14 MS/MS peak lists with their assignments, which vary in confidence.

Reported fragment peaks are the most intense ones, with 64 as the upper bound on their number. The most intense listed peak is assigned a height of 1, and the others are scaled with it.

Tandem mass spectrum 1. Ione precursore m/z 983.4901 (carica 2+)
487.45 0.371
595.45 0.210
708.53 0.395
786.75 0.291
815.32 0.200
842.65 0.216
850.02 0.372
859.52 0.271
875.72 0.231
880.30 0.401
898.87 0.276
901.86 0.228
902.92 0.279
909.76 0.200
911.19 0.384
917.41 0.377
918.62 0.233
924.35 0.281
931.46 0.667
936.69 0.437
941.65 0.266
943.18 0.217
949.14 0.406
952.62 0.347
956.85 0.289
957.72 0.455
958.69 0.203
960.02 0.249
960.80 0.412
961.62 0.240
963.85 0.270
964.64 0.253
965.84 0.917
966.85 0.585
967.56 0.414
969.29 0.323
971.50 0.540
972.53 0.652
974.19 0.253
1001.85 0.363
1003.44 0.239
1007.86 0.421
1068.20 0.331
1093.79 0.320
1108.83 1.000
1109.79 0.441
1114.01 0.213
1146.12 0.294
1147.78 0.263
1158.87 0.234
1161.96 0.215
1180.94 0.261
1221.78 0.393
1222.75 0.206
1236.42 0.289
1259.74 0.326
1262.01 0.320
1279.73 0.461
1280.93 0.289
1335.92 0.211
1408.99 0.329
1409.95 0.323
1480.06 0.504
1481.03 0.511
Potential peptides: {"NAHNFPLDLASVEAPSLNG": 0.90}
Peak assignments: [(487.45, "y5"), (786.75, "y8"), (909.76, "b8"), (1093.79, "b10"), (1180.94, "b11"), (1279.73, "b12"), (1408.99, "b13"), (1409.95, "b13 13C"), (1480.06, "b14"), (1481.03, "b14 13C")]

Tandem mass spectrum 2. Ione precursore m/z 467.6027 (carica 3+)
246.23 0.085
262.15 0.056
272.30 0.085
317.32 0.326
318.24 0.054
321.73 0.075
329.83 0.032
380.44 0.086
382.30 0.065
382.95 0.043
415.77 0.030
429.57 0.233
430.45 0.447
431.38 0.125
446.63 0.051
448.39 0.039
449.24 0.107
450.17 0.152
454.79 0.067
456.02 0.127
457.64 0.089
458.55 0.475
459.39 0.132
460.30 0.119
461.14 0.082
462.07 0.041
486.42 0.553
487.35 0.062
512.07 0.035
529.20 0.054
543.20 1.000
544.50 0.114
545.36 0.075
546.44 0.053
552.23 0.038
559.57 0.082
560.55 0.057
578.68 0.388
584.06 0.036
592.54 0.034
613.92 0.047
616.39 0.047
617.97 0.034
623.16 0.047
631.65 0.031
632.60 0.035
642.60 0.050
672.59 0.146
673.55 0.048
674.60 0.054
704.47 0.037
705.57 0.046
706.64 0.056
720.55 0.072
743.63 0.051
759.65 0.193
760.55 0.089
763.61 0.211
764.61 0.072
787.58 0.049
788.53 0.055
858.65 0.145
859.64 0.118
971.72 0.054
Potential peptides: {"GVDKEMVVLLAAR": 0.99}
Peak assignments: [(246.23, "y2"), (272.30, "b3"), (317.32, "y3"), (380.44, "b7++"), (430.45, "y4"), (431.38, "y4 13C"), (486.42, "b9++"), (543.20, "b10++"), (578.68, "b11++"), (623.16, "y11++"), (642.60, "y6"), (672.59, "y12++"), (759.65, "b7"), (760.55, "b7 13C"), (858.65, "b8"), (971.72, "b9")]

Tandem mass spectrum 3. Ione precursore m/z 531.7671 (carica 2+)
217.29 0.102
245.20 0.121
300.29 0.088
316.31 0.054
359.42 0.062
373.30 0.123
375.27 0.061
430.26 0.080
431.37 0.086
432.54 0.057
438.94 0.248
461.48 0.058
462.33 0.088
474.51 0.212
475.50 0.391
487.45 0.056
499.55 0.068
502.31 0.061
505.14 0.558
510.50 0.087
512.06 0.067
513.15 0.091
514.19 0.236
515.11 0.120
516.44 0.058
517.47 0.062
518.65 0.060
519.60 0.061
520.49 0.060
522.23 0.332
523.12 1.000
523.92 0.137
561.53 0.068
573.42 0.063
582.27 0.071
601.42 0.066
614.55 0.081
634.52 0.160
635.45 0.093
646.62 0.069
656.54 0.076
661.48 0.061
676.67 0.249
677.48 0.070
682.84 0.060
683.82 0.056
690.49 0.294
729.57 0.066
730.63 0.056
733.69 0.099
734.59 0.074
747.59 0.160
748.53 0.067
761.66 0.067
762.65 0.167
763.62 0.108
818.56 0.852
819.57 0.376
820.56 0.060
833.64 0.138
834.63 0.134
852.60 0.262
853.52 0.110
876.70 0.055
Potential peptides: {"MIAADVSEAR": 0.99}
Peak assignments: [(217.29, "a2"), (245.20, "b2"), (316.31, "b3"), (359.42, "a4"), (375.27, "y3"), (462.33, "y4"), (502.31, "b5"), (523.12, "prec-H2O++"), (561.53, "y5"), (573.42, "a6"), (601.42, "b6"), (676.67, "y6"), (677.48, "y6 13C"), (729.57, "y7-H2O"), (747.59, "y7"), (748.53, "y7 13C"), (818.56, "y8"), (819.57, "y8 13C")]

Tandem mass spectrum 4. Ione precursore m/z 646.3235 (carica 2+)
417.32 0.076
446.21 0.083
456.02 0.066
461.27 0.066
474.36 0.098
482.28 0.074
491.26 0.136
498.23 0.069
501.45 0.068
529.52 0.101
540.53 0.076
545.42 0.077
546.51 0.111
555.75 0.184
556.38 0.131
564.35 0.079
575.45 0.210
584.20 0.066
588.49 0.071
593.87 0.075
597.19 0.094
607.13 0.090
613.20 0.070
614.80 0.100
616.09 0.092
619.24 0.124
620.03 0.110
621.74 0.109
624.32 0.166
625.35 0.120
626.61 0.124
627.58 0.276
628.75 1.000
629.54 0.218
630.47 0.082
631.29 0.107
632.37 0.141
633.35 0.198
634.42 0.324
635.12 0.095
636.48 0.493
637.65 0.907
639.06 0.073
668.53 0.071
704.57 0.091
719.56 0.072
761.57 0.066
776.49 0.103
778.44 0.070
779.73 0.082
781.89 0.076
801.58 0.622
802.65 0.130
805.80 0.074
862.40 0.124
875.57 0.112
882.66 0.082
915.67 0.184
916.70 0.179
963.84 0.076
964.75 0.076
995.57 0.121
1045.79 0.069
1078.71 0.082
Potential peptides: {"SFAANPASNLGSR": 0.99}
Peak assignments: [(474.36, "b5-NH3"), (491.26, "b5"), (529.52, "y11++ or y5-NH3"), (546.51, "y5"), (588.49, "b6"), (633.35, "y6"), (637.65, "prec-H2O++"), (704.57, "y7"), (801.58, "y8"), (802.65, "y8 13C"), (915.67, "y9")]

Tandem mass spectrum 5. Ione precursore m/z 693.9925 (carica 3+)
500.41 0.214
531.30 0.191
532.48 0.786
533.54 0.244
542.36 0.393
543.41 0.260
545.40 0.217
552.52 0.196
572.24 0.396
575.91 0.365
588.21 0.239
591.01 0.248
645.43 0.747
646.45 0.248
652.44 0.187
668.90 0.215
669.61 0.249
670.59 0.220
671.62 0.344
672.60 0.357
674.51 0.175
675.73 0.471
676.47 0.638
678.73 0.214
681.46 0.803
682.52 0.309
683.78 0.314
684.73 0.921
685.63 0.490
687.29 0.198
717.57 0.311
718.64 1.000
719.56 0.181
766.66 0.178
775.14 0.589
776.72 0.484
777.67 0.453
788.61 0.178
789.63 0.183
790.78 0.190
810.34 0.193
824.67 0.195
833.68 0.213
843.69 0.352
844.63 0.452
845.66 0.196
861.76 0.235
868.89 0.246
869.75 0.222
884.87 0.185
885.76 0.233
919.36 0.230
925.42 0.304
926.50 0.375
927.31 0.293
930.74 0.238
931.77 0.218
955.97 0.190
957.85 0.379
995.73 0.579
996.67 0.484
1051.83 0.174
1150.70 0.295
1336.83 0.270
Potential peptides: {"AEAEVFM[+15.9949]QEVGEVLNDAGR": 0.90}
Peak assignments: [(500.41, "b5"), (532.48, "y5"), (533.54, "y5 13C"), (575.91, "b10++"), (645.43, "y6"), (646.45, "y6 13C"), (668.90, "b12++"), (717.57, "y13++"), (718.64, "b13++"), (775.14, "b14++"), (790.78, "y14++"), (925.42, "b17++"), (1150.70, "b10")]

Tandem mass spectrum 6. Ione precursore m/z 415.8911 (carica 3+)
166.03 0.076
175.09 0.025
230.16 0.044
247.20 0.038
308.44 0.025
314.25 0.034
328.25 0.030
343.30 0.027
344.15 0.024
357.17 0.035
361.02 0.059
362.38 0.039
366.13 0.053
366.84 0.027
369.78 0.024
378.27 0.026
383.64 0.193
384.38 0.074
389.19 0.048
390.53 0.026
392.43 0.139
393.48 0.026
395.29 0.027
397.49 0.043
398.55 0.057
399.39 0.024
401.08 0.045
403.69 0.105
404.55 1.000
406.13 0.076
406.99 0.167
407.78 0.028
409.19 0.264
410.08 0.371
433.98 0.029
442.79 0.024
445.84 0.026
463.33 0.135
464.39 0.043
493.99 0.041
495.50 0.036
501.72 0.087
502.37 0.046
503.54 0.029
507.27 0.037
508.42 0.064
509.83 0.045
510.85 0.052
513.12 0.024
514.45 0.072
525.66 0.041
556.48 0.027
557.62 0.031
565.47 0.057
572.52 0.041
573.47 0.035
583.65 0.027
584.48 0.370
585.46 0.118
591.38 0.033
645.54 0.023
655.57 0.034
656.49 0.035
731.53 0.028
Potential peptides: {"VTHAVFQTASGK": 0.95}
Peak assignments: [(362.38, "y4"), (392.43, "b7++"), (409.19, "b4"), (410.08, "prec-H2O+++"), (463.33, "y5"), (464.39, "y5 13C"), (508.42, "b5"), (591.38, "y6")]

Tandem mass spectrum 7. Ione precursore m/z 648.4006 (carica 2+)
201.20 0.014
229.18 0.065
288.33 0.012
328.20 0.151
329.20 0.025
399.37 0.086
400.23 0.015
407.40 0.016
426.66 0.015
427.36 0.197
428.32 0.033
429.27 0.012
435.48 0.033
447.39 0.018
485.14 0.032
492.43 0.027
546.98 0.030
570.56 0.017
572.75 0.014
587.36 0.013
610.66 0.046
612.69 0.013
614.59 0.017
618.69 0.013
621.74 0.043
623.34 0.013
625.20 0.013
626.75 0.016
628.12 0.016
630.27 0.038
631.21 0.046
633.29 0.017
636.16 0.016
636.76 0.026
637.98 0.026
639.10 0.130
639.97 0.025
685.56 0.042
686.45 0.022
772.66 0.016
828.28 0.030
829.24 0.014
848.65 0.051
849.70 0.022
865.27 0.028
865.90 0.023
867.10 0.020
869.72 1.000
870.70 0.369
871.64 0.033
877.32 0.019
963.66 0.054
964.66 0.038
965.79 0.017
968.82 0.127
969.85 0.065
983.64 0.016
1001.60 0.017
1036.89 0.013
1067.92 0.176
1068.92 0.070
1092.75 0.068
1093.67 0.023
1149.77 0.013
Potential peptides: {"VEVVPSAAALVIK": 0.99}
Peak assignments: [(229.18, "b2"), (328.20, "b3"), (399.37, "a4"), (427.36, "b4"), (428.32, "b4 13C"), (435.48, "y9++"), (485.14, "y10++"), (639.10, "prec-H2O++"), (685.56, "y7"), (686.45, "y7 13C"), (869.72, "y9"), (870.70, "y9 13C"), (968.82, "y10"), (969.85, "y10 13C"), (1067.92, "y11"), (1068.92, "y11 13C")]

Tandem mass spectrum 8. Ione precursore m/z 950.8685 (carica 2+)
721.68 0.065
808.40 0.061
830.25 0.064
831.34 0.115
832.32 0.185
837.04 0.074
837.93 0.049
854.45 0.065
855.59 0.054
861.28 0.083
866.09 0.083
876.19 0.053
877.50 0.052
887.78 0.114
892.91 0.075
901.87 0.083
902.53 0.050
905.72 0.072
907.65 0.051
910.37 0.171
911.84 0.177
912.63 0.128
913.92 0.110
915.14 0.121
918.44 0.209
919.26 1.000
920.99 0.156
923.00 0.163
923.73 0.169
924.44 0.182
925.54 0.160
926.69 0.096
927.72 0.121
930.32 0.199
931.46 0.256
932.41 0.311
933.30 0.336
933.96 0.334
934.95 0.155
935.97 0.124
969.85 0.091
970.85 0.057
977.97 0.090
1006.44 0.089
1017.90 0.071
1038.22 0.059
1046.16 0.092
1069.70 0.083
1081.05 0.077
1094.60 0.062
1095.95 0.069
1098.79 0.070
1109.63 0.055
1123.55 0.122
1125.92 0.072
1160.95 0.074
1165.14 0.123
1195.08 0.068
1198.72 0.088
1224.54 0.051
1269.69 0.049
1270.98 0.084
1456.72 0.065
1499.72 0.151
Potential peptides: {"[-17.0265]-QGM[+15.9949]GEEGDEHEADDGLGR": 0.90}
Peak assignments: [(832.32, "y8"), (932.41, "b9"), (1269.69, "b12"), (1499.72, "b14")]

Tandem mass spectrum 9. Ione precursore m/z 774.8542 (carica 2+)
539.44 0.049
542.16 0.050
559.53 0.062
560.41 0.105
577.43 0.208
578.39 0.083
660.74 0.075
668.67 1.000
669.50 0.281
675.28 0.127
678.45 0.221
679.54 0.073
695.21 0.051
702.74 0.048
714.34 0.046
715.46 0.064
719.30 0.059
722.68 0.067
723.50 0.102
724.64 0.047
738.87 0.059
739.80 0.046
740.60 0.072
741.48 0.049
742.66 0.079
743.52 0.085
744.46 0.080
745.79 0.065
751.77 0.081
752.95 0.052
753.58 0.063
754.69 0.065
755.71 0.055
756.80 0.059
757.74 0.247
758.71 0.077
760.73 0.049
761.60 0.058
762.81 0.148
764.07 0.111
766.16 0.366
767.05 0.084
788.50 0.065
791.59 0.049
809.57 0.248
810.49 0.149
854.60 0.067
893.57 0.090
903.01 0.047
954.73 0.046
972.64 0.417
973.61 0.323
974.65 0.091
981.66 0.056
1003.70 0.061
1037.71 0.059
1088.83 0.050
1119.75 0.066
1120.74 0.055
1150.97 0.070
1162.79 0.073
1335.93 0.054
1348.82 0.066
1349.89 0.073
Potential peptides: {"SIDNFYMTDSISR": 0.99}
Peak assignments: [(560.41, "b5-NH3 or y5-NH3"), (577.43, "b5 or y5"), (675.28, "y11++"), (678.45, "y6"), (679.54, "y6 13C"), (723.50, "b6-NH3"), (724.64, "b6-NH3 13C"), (740.60, "b6"), (766.16, "prec-H2O++"), (791.59, "y7-H2O"), (809.57, "y7"), (810.49, "y7 13C"), (972.64, "y8"), (973.61, "y8 13C"), (1119.75, "y9"), (1120.74, "y9 13C"), (1348.82, "y11")]

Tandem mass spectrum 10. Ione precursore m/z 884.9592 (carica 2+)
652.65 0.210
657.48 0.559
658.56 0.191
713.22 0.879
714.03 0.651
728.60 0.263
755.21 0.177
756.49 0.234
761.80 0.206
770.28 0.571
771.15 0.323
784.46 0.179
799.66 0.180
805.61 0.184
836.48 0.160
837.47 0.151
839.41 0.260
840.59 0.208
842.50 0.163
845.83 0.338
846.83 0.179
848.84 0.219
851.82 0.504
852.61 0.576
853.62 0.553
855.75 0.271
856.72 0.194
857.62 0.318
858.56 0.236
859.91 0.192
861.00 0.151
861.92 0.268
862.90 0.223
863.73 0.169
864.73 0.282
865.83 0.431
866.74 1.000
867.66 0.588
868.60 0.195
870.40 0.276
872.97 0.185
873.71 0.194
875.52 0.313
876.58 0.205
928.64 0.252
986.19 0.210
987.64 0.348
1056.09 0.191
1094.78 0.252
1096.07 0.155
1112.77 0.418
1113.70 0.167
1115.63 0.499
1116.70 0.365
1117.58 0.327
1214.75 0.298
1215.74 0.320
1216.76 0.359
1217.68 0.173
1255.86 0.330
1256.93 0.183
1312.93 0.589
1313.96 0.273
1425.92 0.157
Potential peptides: {"ASVAQGPETEAAPAQLTK": 0.90}
Peak assignments: [(657.48, "y6"), (658.56, "y6 13C"), (728.60, "y7"), (799.66, "y8"), (928.64, "y9"), (1094.78, "b12-H2O"), (1112.77, "b12"), (1113.70, "b12 13C"), (1255.86, "y12"), (1256.93, "y12 13C"), (1312.93, "y13"), (1313.96, "y13 13C")]

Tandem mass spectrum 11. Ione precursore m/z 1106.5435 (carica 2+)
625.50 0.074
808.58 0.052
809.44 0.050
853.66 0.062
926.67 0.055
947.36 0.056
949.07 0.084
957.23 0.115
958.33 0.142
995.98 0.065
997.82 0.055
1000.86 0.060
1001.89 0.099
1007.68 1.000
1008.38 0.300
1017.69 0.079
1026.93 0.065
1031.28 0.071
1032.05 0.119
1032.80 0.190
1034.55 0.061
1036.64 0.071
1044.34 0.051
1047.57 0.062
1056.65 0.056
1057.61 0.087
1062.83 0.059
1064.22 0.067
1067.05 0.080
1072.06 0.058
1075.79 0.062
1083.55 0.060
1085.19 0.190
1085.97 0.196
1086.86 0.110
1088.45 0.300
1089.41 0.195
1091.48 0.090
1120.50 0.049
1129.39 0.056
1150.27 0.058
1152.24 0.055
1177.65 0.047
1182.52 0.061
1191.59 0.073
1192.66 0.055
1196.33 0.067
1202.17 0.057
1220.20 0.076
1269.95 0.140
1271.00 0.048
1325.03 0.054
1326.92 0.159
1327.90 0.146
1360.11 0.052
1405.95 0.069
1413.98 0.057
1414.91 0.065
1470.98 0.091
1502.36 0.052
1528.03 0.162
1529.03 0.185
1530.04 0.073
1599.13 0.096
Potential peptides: {"LSLNDAAGGSGPTAFYTEVVDK": 0.90}
Peak assignments: [(853.66, "y7"), (926.67, "b11-NH3"), (1000.86, "y8"), (1269.95, "y11"), (1271.00, "y11 13C"), (1326.92, "y12"), (1327.90, "y12 13C"), (1413.98, "y13"), (1470.98, "y14"), (1528.03, "y15"), (1529.03, "y15 13C"), (1599.13, "y16")]

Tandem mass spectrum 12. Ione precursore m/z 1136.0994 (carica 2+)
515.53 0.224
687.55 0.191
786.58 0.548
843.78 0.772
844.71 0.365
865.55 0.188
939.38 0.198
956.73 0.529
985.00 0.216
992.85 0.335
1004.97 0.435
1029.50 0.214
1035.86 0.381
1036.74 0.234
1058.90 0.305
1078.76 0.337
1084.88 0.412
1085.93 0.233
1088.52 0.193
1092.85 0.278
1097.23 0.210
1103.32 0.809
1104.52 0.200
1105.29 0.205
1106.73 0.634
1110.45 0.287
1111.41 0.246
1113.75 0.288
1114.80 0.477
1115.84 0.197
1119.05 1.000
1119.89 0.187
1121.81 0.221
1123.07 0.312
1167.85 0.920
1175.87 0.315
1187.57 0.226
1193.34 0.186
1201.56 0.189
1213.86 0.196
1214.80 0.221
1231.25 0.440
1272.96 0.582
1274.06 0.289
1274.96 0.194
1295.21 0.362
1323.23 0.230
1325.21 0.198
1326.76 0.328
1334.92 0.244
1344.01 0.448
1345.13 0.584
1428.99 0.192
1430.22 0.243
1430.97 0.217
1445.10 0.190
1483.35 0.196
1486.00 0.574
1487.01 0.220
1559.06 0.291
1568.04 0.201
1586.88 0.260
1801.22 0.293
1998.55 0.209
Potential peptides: {"PLFITDEELEQLGGDVAAVVR": 0.90}
Peak assignments: [(515.53, "y5"), (687.55, "b6"), (786.58, "y8"), (843.78, "y9"), (844.71, "y9 13C"), (956.73, "y10"), (1058.90, "b9"), (1084.88, "y11"), (1085.93, "y11 13C"), (1187.57, "b10"), (1213.86, "y12"), (1326.76, "y13"), (1428.99, "b12"), (1486.00, "b13"), (1487.01, "b13 13C"), (1568.04, "y15-NH3"), (1801.22, "y17")]

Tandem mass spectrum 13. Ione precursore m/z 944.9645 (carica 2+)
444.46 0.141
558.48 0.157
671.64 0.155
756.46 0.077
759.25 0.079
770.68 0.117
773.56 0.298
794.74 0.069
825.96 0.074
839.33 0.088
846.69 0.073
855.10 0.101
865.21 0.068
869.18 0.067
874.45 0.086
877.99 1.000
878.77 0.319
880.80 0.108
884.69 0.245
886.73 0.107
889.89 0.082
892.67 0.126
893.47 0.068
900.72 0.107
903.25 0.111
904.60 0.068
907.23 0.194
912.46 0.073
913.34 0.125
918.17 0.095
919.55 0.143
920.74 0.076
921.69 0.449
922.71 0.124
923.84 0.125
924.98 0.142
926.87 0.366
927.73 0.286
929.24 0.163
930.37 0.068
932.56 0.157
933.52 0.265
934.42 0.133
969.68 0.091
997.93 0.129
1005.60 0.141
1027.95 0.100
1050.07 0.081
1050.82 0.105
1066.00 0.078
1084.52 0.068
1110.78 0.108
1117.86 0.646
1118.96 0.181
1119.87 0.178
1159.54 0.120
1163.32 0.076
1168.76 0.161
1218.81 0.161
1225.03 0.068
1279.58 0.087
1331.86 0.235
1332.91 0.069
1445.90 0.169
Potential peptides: {"M[+15.9949]EEEDELLNVLNPVTK": 0.90}
Peak assignments: [(444.46, "y4"), (558.48, "y5"), (671.64, "y6"), (770.68, "y7"), (874.45, "b7-H2O"), (884.69, "y8"), (892.67, "b7"), (893.47, "b7 13C"), (997.93, "y9"), (1005.60, "b8"), (1110.78, "y10"), (1218.81, "b10"), (1331.86, "b11"), (1332.91, "b11 13C"), (1445.90, "b12")]

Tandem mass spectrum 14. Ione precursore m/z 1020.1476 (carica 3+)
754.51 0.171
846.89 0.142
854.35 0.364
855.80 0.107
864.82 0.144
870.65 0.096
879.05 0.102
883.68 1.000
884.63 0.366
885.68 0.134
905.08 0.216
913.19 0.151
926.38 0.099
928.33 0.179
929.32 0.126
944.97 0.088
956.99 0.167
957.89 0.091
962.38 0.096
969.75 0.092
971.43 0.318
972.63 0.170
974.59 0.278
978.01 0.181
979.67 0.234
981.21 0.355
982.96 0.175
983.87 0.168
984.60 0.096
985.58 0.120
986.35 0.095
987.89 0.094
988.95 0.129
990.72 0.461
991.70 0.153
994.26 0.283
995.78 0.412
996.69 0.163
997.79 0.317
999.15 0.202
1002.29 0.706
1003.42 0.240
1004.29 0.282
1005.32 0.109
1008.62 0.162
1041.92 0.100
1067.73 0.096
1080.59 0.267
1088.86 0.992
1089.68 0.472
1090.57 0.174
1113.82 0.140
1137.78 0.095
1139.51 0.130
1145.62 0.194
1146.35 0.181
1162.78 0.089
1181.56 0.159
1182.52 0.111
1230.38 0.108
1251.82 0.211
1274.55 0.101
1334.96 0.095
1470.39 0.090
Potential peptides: {"QQQQGQAPEGQATPANAAEGNVPPEADQAR": 0.60}
Peak assignments: [(854.35, "y17++"), (883.68, "y8"), (884.63, "y8 13C"), (995.78, "b9"), (996.69, "b9 13C"), (1004.29, "y20++"), (1088.86, "b22++"), (1162.78, "b11-H2O"), (1251.82, "b12")]

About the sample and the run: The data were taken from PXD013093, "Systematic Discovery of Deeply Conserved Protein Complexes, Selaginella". Sample source (organism): Selaginella moellendorffii. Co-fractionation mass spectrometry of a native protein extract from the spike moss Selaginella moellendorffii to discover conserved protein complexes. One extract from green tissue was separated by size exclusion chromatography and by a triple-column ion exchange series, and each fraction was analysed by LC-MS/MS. Cleavage enzyme: trypsin. Instrument | Orbitrap Fusion Lumos. MS2 resolution: low (0.5 m/z tolerance).